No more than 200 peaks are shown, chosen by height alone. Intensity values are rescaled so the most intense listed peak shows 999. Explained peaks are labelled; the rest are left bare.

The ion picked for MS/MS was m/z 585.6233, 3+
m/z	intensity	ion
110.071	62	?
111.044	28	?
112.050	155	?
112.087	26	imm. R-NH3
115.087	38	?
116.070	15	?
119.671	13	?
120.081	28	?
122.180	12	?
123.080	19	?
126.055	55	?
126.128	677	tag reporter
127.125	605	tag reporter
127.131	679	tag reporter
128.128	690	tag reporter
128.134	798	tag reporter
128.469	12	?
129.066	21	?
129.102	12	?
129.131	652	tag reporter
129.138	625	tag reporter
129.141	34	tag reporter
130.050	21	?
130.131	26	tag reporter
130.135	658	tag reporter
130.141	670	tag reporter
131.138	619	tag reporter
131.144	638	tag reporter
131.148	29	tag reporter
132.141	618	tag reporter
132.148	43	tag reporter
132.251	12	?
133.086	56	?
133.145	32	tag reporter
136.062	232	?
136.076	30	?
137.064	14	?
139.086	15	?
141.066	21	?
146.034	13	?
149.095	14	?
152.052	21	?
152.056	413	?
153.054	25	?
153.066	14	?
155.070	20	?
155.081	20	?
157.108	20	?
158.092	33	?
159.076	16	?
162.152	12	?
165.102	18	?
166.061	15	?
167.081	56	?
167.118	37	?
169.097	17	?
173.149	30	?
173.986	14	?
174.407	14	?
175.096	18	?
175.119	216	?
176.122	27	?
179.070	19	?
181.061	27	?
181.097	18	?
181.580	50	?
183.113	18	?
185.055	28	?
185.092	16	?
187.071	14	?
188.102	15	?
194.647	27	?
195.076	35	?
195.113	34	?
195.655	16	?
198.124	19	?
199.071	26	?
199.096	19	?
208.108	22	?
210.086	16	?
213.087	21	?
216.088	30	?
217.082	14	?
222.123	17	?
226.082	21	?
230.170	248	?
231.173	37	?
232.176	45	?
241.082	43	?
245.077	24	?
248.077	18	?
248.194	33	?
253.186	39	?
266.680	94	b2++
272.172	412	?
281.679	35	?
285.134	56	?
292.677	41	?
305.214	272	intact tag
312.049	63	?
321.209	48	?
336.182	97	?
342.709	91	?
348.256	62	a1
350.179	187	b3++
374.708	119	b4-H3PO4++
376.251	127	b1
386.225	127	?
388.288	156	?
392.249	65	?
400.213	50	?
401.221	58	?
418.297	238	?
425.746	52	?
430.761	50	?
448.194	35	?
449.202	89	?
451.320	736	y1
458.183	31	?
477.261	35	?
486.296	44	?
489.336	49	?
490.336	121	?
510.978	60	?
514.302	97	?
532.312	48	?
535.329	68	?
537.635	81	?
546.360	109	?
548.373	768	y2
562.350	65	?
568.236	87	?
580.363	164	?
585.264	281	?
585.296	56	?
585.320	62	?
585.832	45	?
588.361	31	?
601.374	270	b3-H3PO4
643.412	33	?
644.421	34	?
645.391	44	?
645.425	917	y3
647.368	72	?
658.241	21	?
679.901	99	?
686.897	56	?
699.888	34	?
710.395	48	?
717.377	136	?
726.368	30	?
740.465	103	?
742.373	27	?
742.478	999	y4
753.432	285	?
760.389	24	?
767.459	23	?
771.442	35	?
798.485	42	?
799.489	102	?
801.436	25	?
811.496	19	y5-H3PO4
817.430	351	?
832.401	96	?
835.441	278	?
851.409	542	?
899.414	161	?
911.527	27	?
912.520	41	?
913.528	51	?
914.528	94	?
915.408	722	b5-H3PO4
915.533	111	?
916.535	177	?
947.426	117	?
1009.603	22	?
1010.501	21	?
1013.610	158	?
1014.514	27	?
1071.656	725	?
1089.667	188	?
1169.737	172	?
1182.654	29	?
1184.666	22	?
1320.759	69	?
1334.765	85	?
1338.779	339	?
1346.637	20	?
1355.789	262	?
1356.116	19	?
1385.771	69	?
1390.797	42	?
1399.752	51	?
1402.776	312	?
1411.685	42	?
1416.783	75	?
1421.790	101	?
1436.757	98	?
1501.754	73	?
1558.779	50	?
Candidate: (+304.21)-ARS(+79.97)M(+15.99)S(+79.97)PPPK(+304.21)
Estimated confidence: very strong
Modifications: a TMTpro tag on the N-terminus, phosphorylation on S3, oxidation on M4, phosphorylation on S5 and a TMTpro tag on K9
Elemental formula: C57[13C]14H123N15[15N]4O25P2S
Calculated monoisotopic mass: 1753.8485 Da
Mass error: -0.2 ppm
Share of listed intensity explained: 51%
Order not shown by the fragments: M4-S5

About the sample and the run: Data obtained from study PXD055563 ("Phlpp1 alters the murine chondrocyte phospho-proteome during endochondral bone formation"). Sample: Mus musculus. Experimental condition: material: chondrocytes; extract: phosphopeptide enriched (Fe-NTA); fraction: 06. The protease here was trypsin. The mass spectrometer used for acquisition was Orbitrap Fusion Lumos.